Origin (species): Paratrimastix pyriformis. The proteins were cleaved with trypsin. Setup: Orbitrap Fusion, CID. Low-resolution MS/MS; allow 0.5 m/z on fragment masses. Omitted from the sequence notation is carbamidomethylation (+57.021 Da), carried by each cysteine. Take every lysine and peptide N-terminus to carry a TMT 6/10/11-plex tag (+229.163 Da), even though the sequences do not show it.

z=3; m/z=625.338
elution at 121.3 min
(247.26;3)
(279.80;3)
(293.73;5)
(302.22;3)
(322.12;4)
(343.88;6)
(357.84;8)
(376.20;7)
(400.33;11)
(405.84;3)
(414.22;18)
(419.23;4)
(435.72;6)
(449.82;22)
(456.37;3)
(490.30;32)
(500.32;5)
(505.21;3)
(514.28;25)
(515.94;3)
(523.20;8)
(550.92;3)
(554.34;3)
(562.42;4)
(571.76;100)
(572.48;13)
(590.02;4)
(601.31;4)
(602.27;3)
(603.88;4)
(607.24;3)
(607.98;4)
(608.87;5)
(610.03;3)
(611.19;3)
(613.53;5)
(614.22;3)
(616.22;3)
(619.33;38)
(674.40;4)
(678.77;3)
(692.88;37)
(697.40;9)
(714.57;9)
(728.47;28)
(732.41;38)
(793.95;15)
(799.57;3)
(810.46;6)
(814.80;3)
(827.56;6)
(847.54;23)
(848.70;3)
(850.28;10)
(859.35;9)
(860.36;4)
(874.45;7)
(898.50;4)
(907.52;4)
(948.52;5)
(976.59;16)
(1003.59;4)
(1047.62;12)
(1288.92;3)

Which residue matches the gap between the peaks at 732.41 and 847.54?
The interval measures 115.13 and matches aspartate (D), residue mass 115.03.

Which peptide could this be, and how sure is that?
RAEGALAEDLEAMLR
Est. probability: 99%

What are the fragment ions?
b5++ at 357.84, b6++ at 414.22, y3+ at 419.23, b7++ at 449.82, y4+ at 490.30, b8++ at 514.28, b9++ at 571.76, y5-H2O+ at 601.31, y5+ at 619.33, b11++ at 692.88, b5-NH3+ at 697.40, b5+ at 714.57, b12++ at 728.47, y6+ at 732.41, b13++ at 793.95, b6+ at 827.56, y7+ at 847.54, y7+ iso1 at 848.70, b14++ at 850.28, b7+ at 898.50, y8+ at 976.59, y9+ at 1047.62, y12+ at 1288.92

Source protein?
SET domain-containing protein (PAPYR_6478, A0ABQ8UF85), residues 418 to 432.